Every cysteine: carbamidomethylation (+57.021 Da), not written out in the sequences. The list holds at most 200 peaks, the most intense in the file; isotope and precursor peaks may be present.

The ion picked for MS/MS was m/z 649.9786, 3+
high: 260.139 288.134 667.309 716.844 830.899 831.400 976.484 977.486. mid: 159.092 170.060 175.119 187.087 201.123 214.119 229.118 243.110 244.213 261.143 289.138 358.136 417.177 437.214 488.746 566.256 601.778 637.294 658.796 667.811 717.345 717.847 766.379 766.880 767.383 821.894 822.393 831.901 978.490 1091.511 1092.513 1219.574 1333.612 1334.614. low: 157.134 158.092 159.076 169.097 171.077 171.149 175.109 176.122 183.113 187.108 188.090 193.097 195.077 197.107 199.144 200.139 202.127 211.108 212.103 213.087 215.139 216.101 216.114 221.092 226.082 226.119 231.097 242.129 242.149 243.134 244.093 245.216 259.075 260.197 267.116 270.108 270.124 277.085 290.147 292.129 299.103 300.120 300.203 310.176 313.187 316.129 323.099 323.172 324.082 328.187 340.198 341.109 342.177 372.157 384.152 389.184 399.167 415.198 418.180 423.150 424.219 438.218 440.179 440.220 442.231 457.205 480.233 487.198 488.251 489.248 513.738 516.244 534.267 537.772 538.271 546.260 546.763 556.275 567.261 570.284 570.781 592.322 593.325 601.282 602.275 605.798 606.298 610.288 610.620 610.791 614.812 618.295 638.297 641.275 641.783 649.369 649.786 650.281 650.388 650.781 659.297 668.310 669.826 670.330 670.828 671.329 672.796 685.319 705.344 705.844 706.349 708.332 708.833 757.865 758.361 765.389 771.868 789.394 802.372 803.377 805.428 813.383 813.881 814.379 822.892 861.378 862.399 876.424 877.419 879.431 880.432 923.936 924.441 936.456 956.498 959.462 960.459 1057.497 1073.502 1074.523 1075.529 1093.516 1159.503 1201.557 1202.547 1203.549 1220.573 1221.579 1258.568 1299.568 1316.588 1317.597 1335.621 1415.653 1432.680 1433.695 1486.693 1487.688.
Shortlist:
* TWEVVNQDPNKAEFDR (99%)
Mods: none; Elemental formula: C85H126N24O29; Calculated monoisotopic mass: 1946.9123 Da; Precursor mass error: +0.9 ppm; Cleavages seen: 15 of 15; Protein: Ras guanine nucleotide exchange factor, putative (EHI_143100, C4MAJ3); Protein positions: 634-649; Measured neutral mass: 1946.914 Da; Stretches of unproven order: none
Peak annotations:
| m/z | ion |
|---|---|
| 158.09 | y1-NH3 |
| 159.09 | immonium W |
| 171.15 | int(VV-CO) |
| 175.12 | y1 |
| 176.12 | y1 iso1 |
| 199.14 | int(VV) |
| 200.14 | int(KA) |
| 201.12 | int(EV-CO) |
| 202.13 | int(EV-CO) iso1 |
| 211.11 | int(EV-H2O) |
| 212.10 | int(PN) |
| 213.09 | int(DP) |
| 214.12 | int(VN) |
| 229.12 | int(EV) |
| 243.11 | int(NQ) |
| 244.09 | int(QD) |
| 260.14 | a2 |
| 261.14 | a2 iso1 |
| 270.12 | b2-H2O |
| 288.13 | b2 |
| 289.14 | b2 iso1 |
| 290.15 | y2 |
| 310.18 | int(EVV-H2O) |
| 313.19 | int(VVN) |
| 316.13 | int(WE) |
| 328.19 | int(EVV) |
| 340.20 | int(PNK) |
| 342.18 | int(VNQ) |
| 358.14 | int(NQD) |
| 389.18 | a3 |
| 399.17 | b3-H2O |
| 415.20 | int(WEV) |
| 417.18 | b3 |
| 418.18 | b3 iso1 |
| 437.21 | y3 |
| 438.22 | y3 iso1 |
| 440.22 | y7 2+ |
| 442.23 | int(EVVN) |
| 457.21 | int(VNQD) |
| 480.23 | y8-NH3 2+ |
| 488.25 | a4 |
| 488.75 | y8 2+ |
| 489.25 | y8 2+ iso1 |
| 516.24 | b4 |
| 546.26 | y9 2+ |
| 546.76 | y9 2+ iso1 |
| 566.26 | y4 |
| 567.26 | y4 iso1 |
| 601.28 | y10-H2O 2+ |
| 601.78 | y10-NH3 2+ |
| 602.28 | y10-NH3 2+ iso1 |
| 610.29 | y10 2+ |
| 610.79 | y10 2+ iso1 |
| 637.29 | y5 |
| 638.30 | y5 iso1 |
| 658.80 | y11-NH3 2+ |
| 659.30 | y11-NH3 2+ iso1 |
| 667.31 | y11 2+ |
| 667.81 | y11 2+ iso1 |
| 668.31 | y11 2+ iso2 |
| 708.33 | y12-NH3 2+ |
| 708.83 | y12-NH3 2+ iso1 |
| 716.84 | y12 2+ |
| 717.35 | y12 2+ iso1 |
| 717.85 | y12 2+ iso2 |
| 757.87 | y13-NH3 2+ |
| 758.36 | y13-NH3 2+ iso1 |
| 765.39 | y6 |
| 766.38 | y13 2+ |
| 766.88 | y13 2+ iso1 |
| 767.38 | y13 2+ iso2 |
| 821.89 | y14-H2O 2+ |
| 822.39 | y14-H2O 2+ iso1 |
| 822.89 | y14-H2O 2+ iso2 |
| 830.90 | y14 2+ |
| 831.40 | y14 2+ iso1 |
| 831.90 | y14 2+ iso2 |
| 862.40 | y7-NH3 |
| 879.43 | y7 |
| 880.43 | y7 iso1 |
| 923.94 | y15 2+ |
| 924.44 | y15 2+ iso1 |
| 959.46 | y8-NH3 |
| 960.46 | y8-NH3 iso1 |
| 976.48 | y8 |
| 977.49 | y8 iso1 |
| 978.49 | y8 iso2 |
| 1073.50 | y9-H2O |
| 1091.51 | y9 |
| 1092.51 | y9 iso1 |
| 1093.52 | y9 iso2 |
| 1201.56 | y10-H2O |
| 1202.55 | y10-NH3 |
| 1203.55 | y10-NH3 iso1 |
| 1219.57 | y10 |
| 1220.57 | y10 iso1 |
| 1221.58 | y10 iso2 |
| 1316.59 | y11-NH3 |
| 1317.60 | y11-NH3 iso1 |
| 1333.61 | y11 |
| 1334.61 | y11 iso1 |
| 1335.62 | y11 iso2 |
| 1415.65 | y12-NH3 |
| 1432.68 | y12 |
| 1433.70 | y12 iso1 |

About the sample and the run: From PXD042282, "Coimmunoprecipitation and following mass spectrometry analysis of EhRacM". Sample origin: Entamoeba histolytica HM-1:IMSS. Recorded for this sample: strain: HM-1:IMSS; material: trophozoites; genotype: empty vector (pEhEx-HA mock); treatment: DSP crosslinking; medium: BIS medium; extract: anti-HA co-immunoprecipitation eluate. The sample was digested using trypsin. Data acquired on Orbitrap Fusion Lumos.